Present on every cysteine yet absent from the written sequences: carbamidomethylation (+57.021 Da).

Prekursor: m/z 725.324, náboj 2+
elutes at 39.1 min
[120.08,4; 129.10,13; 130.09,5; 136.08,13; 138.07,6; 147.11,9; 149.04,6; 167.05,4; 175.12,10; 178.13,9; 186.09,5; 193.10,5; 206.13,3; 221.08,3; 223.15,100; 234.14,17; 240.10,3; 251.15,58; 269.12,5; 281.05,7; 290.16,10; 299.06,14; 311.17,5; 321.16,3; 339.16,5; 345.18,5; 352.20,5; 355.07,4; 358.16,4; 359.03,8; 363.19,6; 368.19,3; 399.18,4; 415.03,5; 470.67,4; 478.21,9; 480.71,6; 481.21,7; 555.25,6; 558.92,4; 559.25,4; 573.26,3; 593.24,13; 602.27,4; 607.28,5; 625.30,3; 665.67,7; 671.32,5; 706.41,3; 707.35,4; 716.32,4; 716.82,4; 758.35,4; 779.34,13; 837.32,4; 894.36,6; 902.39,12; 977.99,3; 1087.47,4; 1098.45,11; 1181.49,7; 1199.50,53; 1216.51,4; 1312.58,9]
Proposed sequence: HITGFDSVDDESK
Certainty: 0.99
PTMs: none | Backbone bonds with an ion: 11 of 12 | Protein: AMP deaminase 1 (Ampd1, Q3V1D3) | Residues: 503-515 | Organism: Mus musculus | Residues whose order the peaks leave open: G4-F5
Fragment annotation: {"imm F": 120.08, "y1-H2O": 129.10, "y1-NH3": 130.09, "y1": 147.11, "a2": 223.15, "y2": 234.14, "b2": 251.15, "y3-H2O": 345.18, "b3": 352.20, "y3": 363.19, "y4": 478.21, "y5": 593.24, "precursor-H2O^2": 716.32, "precursor-H2O^2 iso1": 716.82, "b7": 758.35, "y7": 779.34, "y8": 894.36, "b10": 1087.47, "y10": 1098.45, "y11-H2O": 1181.49, "y11": 1199.50, "b11": 1216.51, "y12": 1312.58}

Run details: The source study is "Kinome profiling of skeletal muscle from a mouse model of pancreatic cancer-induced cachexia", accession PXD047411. Species sampled: Mus musculus. Quadriceps lysate (1 mg protein) enriched on multiplexed kinase inhibitor beads, then reduced, alkylated and digested with trypsin; C18 cleanup; nanoLC C18 120-min gradient; Orbitrap data-dependent acquisition with HCD. The sample: strain: C57BL/6J; material: quadriceps muscle; extract: multiplexed kinase inhibitor bead enrichment. Protein digestion was performed with trypsin. The fragmentation method was HCD, and the measurements were made on Q Exactive HF.